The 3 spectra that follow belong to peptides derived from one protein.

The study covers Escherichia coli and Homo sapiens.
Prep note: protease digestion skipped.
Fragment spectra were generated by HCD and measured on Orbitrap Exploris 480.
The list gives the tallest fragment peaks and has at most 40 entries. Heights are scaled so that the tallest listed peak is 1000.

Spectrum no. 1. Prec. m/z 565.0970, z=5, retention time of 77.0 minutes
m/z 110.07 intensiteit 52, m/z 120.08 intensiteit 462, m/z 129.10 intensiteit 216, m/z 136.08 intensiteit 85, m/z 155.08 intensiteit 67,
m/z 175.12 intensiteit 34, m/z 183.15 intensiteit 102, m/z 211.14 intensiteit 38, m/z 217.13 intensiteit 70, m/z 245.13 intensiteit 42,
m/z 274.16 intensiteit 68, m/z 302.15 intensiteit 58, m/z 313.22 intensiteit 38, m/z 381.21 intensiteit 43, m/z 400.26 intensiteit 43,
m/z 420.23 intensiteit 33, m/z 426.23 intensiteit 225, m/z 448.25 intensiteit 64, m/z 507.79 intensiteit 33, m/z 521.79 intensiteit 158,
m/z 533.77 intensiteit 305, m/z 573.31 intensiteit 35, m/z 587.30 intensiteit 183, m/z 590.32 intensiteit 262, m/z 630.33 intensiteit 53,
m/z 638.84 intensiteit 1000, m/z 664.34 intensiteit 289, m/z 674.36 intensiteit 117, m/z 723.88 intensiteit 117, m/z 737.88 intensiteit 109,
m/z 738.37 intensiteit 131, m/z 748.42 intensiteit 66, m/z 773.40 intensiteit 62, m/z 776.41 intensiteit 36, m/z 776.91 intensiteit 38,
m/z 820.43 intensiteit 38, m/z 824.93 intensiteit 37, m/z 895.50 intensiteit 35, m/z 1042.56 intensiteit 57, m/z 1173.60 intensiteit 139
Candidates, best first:
- PFPRLHFFMPGFAPLTARGSQQYR (prob. 99%)
Peak annotations:
175.12,y1
533.77,y9²⁺
590.32,y10²⁺
638.84,y11²⁺
426.23,y11³⁺
674.36,y12²⁺
776.41,y14²⁺
824.93,y15²⁺
245.13,b2
895.50,b7
448.25,b7²⁺
1042.56,b8
521.79,b8²⁺
1173.60,b9
587.30,b9²⁺
664.34,b11²⁺
737.88,b12²⁺
773.40,b13²⁺
630.33,y11-NH3²⁺
217.13,a2
155.08,internal PG
183.15,internal PL-CO
211.14,internal PL
302.15,internal PGF
110.07,imm. H
120.08,imm. F
136.08,imm. Y
776.91,y14²⁺ M+1

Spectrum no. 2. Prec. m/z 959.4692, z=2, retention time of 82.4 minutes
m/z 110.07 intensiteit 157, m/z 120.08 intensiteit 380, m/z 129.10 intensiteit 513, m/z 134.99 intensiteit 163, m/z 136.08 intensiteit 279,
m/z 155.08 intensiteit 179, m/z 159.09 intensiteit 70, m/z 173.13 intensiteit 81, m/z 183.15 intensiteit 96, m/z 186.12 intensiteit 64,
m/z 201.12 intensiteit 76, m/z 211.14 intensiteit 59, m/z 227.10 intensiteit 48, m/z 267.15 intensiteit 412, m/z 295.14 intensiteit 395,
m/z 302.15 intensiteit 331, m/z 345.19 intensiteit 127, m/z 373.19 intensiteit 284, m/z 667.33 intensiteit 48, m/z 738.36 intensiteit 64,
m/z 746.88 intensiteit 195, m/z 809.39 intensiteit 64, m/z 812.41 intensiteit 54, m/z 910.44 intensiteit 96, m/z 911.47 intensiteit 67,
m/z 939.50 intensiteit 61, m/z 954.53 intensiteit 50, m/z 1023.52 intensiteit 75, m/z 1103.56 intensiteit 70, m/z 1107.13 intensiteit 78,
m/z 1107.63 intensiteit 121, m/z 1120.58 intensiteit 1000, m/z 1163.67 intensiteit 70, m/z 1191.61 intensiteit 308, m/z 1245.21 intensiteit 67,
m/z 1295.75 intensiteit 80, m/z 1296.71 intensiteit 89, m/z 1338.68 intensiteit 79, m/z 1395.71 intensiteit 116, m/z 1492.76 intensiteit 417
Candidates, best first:
- FFMPGFAPLTARGSQQY (prob. 99%)
Peak annotations:
809.39,y7
910.44,y8
1023.52,y9
1120.58,y10
1191.61,y11
1338.68,y12
1395.71,y13
1492.76,y14
746.88,y14²⁺
295.14,b2
1103.56,y10-NH3
267.15,a2
155.08,internal PG
183.15,internal PL-CO
211.14,internal PL
302.15,internal PGF
373.19,internal PGFA
120.08,imm. F
136.08,imm. Y

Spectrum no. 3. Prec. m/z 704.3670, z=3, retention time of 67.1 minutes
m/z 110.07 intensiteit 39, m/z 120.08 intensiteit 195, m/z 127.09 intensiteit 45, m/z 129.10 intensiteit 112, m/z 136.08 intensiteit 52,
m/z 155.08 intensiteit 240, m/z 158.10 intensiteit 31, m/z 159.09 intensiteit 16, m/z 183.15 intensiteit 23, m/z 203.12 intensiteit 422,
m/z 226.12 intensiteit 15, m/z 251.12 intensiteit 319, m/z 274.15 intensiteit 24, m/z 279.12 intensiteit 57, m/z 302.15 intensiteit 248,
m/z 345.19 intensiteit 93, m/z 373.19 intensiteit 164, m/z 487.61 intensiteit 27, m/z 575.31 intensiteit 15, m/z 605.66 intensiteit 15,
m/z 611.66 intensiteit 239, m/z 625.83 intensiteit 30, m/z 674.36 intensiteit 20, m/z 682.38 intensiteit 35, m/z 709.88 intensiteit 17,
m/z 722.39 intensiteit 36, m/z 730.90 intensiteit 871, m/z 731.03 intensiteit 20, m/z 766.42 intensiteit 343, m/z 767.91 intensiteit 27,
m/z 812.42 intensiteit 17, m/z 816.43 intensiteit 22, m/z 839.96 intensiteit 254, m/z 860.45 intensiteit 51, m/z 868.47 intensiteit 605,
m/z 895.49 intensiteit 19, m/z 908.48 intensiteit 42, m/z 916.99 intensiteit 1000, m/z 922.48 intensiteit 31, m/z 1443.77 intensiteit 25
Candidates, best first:
- FMPGFAPLTARGSQQYRAL (prob. 99%)
Peak annotations:
922.48,y8
575.31,y10²⁺
625.83,y11²⁺
682.38,y12²⁺
730.90,y13²⁺
766.42,y14²⁺
839.96,y15²⁺
868.47,y16²⁺
916.99,y17²⁺
611.66,y17³⁺
279.12,b2
1443.77,y13-NH3
722.39,y13-NH3²⁺
908.48,y17-NH3²⁺
251.12,a2
127.09,internal PG-CO
155.08,internal PG
302.15,internal PGF
373.19,internal PGFA
120.08,imm. F
136.08,imm. Y

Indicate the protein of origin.
Tubulin beta-3 chain (TUBB3, Q13509, Homo sapiens).

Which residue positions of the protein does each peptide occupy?
PFPRLHFFMPGFAPLTARGSQQYR (259-282), FFMPGFAPLTARGSQQY (265-281), FMPGFAPLTARGSQQYRAL (266-284).

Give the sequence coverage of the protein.
Covered residues: 26/450 (6%).